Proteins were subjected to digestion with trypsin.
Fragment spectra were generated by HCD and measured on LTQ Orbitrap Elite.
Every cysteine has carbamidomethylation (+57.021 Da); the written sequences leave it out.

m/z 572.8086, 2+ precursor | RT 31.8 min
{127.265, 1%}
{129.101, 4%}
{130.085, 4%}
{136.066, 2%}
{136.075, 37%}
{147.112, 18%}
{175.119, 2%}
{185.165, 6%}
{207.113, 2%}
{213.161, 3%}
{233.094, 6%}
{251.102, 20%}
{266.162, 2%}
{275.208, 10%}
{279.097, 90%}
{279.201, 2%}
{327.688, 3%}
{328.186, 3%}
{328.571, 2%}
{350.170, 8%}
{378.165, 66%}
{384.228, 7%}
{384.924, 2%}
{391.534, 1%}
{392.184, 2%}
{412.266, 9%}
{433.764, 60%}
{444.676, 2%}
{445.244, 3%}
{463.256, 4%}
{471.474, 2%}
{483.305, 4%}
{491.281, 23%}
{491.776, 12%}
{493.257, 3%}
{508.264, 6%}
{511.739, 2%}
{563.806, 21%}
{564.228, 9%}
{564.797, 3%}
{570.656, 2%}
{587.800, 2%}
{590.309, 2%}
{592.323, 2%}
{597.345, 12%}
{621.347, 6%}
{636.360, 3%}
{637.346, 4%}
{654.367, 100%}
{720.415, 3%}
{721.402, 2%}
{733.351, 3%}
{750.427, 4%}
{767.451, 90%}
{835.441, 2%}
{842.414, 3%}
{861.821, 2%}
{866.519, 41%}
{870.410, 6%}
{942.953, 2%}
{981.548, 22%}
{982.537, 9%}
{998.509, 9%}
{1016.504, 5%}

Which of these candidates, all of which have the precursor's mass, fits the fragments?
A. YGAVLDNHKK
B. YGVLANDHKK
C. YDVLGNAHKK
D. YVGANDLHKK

The answer is C.

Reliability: confident, 99%
Annotation:
m/z 147.112: y1
m/z 275.208: y2
m/z 412.266: y3
m/z 483.305: y4
m/z 597.345: y5
m/z 654.367: y6
m/z 327.688: y6²⁺
m/z 767.451: y7
m/z 384.228: y7²⁺
m/z 866.519: y8
m/z 433.764: y8²⁺
m/z 981.548: y9
m/z 491.281: y9²⁺
m/z 279.097: b2
m/z 378.165: b3
m/z 733.351: b7
m/z 870.410: b8
m/z 998.509: b9
m/z 129.101: y1-H2O
m/z 130.085: y1-NH3
m/z 637.346: y6-NH3
m/z 750.427: y7-NH3
m/z 251.102: a2
m/z 350.170: a3
m/z 842.414: a8
m/z 563.806: prec-H2O²⁺
m/z 185.165: internal VL-CO
m/z 213.161: internal VL
m/z 266.162: internal HK
m/z 328.186: internal DVL
m/z 136.075: immonium Y